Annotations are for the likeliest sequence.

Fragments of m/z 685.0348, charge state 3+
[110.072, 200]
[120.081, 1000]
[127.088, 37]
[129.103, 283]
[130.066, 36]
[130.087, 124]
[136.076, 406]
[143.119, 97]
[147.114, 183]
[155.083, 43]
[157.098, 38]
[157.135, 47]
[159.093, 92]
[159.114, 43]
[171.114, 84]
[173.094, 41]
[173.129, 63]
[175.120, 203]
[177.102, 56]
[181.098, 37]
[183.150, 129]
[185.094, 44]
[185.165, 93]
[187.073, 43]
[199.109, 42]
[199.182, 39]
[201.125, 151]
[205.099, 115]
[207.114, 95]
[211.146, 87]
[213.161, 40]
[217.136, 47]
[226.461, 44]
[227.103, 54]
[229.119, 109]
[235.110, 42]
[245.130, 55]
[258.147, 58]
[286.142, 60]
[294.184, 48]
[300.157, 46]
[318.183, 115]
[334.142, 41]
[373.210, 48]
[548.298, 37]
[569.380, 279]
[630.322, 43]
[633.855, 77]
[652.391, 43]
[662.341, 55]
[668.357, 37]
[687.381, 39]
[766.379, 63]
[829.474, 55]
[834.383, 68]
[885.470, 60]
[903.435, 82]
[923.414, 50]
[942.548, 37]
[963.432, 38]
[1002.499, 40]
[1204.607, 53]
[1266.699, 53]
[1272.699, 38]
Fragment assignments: {"120.081": "immonium F", "175.120": "y1", "110.072": "immonium H", "183.150": "a2", "318.183": "y5-NH3(2+)", "211.146": "b2", "633.855": "y10(2+)", "1266.699": "y10", "652.391": "y5", "334.142": "int FAD"}
Proposed peptide: LPSGVFADPFELQHLVQR (prob. 60%); else another sequence or form (prob. 40%)
Observed mass: 2052.083 Da

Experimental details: The digesting enzyme was trypsin. Fragmented by HCD.